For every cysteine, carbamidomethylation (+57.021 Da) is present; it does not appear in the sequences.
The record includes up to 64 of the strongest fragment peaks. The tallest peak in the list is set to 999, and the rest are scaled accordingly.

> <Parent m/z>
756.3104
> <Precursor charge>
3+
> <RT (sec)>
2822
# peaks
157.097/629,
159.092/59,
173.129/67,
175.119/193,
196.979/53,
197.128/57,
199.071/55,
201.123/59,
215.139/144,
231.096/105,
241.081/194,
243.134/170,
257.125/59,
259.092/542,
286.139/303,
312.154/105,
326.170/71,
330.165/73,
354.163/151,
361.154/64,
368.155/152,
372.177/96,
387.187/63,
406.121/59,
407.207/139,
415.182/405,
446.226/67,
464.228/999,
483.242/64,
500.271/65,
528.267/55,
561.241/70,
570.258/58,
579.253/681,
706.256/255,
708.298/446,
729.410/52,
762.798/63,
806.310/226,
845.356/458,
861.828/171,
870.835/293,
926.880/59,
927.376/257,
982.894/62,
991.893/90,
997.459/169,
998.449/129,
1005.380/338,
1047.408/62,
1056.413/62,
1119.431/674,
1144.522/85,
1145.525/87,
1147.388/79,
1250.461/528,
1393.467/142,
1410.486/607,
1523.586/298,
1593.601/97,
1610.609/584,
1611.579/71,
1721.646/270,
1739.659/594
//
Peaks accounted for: b2 = 157.097; int(SL-CO) = 173.129; y1 = 175.119; int(SL) = 201.123; int(EI-CO) = 215.139; int(EE-CO) = 231.096; int(EE-H2O) = 241.081; int(EI) = 243.134; int(EE) = 259.092; b3 = 286.139; int(IES-H2O) = 312.154; int(IES) = 330.165; int(EEI-H2O) = 354.163; int(SLC) = 361.154; int(EEI) = 372.177; a4 = 387.187; int(CMN) = 406.121; y3 = 407.207; b4 = 415.182; y4 = 464.228; a5 = 500.271; b5 = 528.267; y5-H2O = 561.241; y5 = 579.253; y6 = 708.298; y7 = 845.356; y14-NH3(2+) = 861.828; y15(2+) = 926.880; y8 = 1005.380; y17-NH3(2+) = 1047.408; y9 = 1119.431; y10 = 1250.461; y11-NH3 = 1393.467; y11 = 1410.486; y12 = 1523.586; y13-NH3 = 1593.601; y13 = 1610.609; y14-H2O = 1721.646; y14 = 1739.659
ID: GVEEIESLCMNCHEN(+0.98)GMTR, very high
Modifications: deamidation on N15 | Chemical formula: C88H143N27O35S4 | Monoisotopic mass: 2265.9123 Da | Precursor error: -1.3 ppm | Backbone bonds with an ion: 16 of 18 | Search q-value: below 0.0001 | From protein: Zinc finger ZPR1-type domain-containing protein (SMACR_06257, A0A8S8ZHM8) | Location: 112-130 | Measured neutral mass: 2265.909 Da

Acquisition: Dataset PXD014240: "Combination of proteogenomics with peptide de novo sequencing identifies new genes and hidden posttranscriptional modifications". Organism: Sordaria macrospora. Proteins were proteolysed with trypsin.